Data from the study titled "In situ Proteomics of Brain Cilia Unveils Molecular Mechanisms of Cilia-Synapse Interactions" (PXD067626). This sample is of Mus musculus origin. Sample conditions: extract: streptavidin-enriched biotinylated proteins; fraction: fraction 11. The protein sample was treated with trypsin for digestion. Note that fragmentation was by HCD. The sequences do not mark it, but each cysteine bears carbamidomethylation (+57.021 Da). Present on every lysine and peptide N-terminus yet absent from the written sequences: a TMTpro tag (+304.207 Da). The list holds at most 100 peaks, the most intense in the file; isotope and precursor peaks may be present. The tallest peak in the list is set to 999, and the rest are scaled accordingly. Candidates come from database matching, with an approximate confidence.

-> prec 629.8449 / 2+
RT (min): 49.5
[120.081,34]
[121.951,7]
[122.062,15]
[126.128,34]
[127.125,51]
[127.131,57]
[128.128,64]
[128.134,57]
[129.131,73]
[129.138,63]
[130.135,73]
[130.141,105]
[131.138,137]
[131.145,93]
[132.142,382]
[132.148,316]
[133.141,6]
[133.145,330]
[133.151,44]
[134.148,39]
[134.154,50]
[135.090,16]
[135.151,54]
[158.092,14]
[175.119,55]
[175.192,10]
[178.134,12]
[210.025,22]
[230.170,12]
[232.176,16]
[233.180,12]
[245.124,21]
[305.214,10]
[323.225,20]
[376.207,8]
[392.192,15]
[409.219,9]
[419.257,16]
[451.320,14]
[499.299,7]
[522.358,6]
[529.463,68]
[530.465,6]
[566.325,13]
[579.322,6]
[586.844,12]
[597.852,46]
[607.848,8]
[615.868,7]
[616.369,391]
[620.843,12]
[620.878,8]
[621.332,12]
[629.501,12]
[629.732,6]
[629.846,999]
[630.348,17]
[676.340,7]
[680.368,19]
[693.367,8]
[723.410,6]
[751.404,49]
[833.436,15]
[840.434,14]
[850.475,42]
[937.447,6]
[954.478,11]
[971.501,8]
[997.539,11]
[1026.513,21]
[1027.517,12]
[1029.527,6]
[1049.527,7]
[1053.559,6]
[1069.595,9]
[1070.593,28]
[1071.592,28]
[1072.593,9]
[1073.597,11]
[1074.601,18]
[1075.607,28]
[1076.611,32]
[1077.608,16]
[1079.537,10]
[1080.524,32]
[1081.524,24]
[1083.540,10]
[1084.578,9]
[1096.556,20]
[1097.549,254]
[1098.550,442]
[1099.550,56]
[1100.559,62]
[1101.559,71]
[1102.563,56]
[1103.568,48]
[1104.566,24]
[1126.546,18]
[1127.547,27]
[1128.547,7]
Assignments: 120.081 (imm. F); 126.128 (reporter); 127.125 (reporter); 127.131 (reporter); 128.128 (reporter); 128.134 (reporter); 129.131 (reporter); 129.138 (reporter); 130.135 (reporter); 130.141 (reporter); 131.138 (reporter); 131.145 (reporter); 132.142 (reporter); 132.148 (reporter); 133.141 (reporter); 133.145 (reporter); 133.151 (reporter); 134.148 (reporter); 134.154 (reporter); 135.151 (reporter); 158.092 (y1-NH3); 175.119 (y1); 245.124 (y2-NH3); 305.214 (tag ion); 392.192 (y3-NH3); 409.219 (y3); 419.257 (b1); 566.325 (b2); 579.322 (y5); 620.843 (p-H2O(2+)); 621.332 (p-NH3(2+)); 629.846 (p(2+)); 630.348 (p(2+) isotope); 676.340 (y6-NH3); 680.368 (b3); 693.367 (y6); 723.410 (a4); 751.404 (b4); 840.434 (y7); 850.475 (b5); 997.539 (b6); 1084.578 (b7)
What it could be: {"NFNAVFSR": "near certain"}
Elemental formula: C51[13C]7H88N14[15N]2O15 | Theoretical neutral mass: 1257.6791 Da | Precursor mass error: -3.0 ppm | Share of listed intensity explained: 61% | Neutral mass: 1257.675 Da | Peptide ends: one end was not made by the enzyme | Residues whose order the peaks leave open: none